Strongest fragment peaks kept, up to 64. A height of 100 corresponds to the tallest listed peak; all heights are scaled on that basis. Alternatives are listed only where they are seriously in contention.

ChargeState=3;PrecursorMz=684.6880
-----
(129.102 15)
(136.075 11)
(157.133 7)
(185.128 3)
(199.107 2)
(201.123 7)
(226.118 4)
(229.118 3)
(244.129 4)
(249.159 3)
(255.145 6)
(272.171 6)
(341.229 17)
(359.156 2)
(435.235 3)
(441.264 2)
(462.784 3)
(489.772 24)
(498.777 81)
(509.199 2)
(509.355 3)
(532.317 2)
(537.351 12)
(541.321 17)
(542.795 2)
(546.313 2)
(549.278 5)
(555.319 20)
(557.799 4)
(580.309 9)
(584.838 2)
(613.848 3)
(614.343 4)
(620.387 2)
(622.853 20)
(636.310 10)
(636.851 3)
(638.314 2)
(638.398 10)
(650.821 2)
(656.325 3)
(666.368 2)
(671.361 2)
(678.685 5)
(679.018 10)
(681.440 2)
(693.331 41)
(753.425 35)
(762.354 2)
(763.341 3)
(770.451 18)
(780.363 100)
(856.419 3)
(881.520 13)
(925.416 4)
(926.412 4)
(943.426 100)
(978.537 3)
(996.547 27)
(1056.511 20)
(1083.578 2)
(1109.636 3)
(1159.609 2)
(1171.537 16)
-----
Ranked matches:
1. AIRPVTDKDIYSGSNYPR, high, 99%
PTMs: none
Calculated mass: 2051.0436 Da
Precursor error: -0.7 ppm
Backbone bonds with an ion: 14 of 17
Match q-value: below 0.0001
Stretches of unproven order: A1-I2, P4-V5, P17-R18
Fragment assignments:
-----
(129.102 15) <n/a>
(136.075 11) <imm(Y)>
(157.133 7) <a2>
(185.128 3) <b2>
(199.107 2) <n/a>
(201.123 7) <int. VT>
(226.118 4) <n/a>
(229.118 3) <int. DI>
(244.129 4) <int. DK>
(249.159 3) <n/a>
(255.145 6) <y2-NH3>
(272.171 6) <y2>
(341.229 17) <b3>
(359.156 2) <int. DKD>
(435.235 3) <y3>
(441.264 2) <b8²⁺>
(462.784 3) <n/a>
(489.772 24) <b9-H2O²⁺>
(498.777 81) <b9²⁺>
(509.199 2) <n/a>
(509.355 3) <a5>
(532.317 2) <n/a>
(537.351 12) <b5>
(541.321 17) <n/a>
(542.795 2) <n/a>
(546.313 2) <b10-H2O²⁺>
(549.278 5) <y4>
(555.319 20) <b10²⁺>
(557.799 4) <n/a>
(580.309 9) <n/a>
(584.838 2) <n/a>
(613.848 3) <n/a>
(614.343 4) <n/a>
(620.387 2) <b6-H2O>
(622.853 20) <n/a>
(636.310 10) <y5>
(636.851 3) <b11²⁺>
(638.314 2) <n/a>
(638.398 10) <b6>
(650.821 2) <n/a>
(656.325 3) <int. PVTDKD>
(666.368 2) <n/a>
(671.361 2) <b12-H2O²⁺>
(678.685 5) <precursor-H2O³⁺>
(679.018 10) <precursor-NH3³⁺>
(681.440 2) <n/a>
(693.331 41) <y6>
(753.425 35) <b7>
(762.354 2) <y7-H2O>
(763.341 3) <y7-NH3>
(770.451 18) <n/a>
(780.363 100) <y7>
(856.419 3) <y15²⁺>
(881.520 13) <b8>
(925.416 4) <y8-H2O>
(926.412 4) <y8-H2O 13C>
(943.426 100) <y8>
(978.537 3) <b9-H2O>
(996.547 27) <b9>
(1056.511 20) <y9>
(1083.578 2) <n/a>
(1109.636 3) <b10>
(1159.609 2) <n/a>
(1171.537 16) <y10>
-----

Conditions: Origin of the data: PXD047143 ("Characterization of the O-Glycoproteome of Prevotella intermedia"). Taxon: Prevotella intermedia ATCC 25611 = DSM 20706. Experimental condition: strain: ATCC 25611. The digest was prepared with trypsin. The spectra were recorded on Orbitrap Fusion Lumos.